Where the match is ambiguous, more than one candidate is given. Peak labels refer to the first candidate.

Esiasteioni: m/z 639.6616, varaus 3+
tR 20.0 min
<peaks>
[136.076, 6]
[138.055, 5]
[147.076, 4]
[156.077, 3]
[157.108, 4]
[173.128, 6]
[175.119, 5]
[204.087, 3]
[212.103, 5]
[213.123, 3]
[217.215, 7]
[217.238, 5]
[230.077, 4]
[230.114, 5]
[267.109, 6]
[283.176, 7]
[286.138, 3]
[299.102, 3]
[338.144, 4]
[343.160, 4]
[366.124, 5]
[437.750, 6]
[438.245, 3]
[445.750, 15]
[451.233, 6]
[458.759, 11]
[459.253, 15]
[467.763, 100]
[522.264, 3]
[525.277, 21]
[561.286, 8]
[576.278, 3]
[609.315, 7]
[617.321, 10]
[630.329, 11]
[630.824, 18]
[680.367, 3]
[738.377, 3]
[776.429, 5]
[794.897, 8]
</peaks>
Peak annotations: 147.076 (y(1)), 212.103 (b(3)-H2O), 230.114 (b(3)), 438.245 (y(8)²⁺), 630.329 (y(6)-H2O), 680.367 (y(12)²⁺), 776.429 (y(7)), 794.897 (y(14)²⁺)
Peptide call: AGTVNDIQENVKSKSAQQ (fairly confident, 90%)
PTMs: none | Formula: C78H133N25O31 | Calculated monoisotopic mass: 1915.9599 Da | Bond coverage: 6 of 17 | Source protein: Apolipophorin (HERILL_LOCUS16349, A0A7R8V9P1) | Position in protein: 622-639 | Measured neutral mass: 1915.963 Da

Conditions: The sample was prepared from Hermetia illucens. The study looks for antimicrobial peptides that black soldier fly larvae make when challenged with the sulfate-reducing bacterium Desulfovibrio vulgaris. Fifth-instar larvae injected with D. vulgaris were compared with untreated control larvae by peptidomics, and upregulated peptides were screened as antimicrobial candidates. Conditions of this sample: material: whole larvae; time: fifth-instar larvae, 24 h after challenge; treatment: untreated control; extract: 8 M urea lysate, ultrafiltration filtrate (peptides). No enzymatic digestion preceded the measurement of these peptides. Instrument and fragmentation method: Q Exactive HF-X, HCD.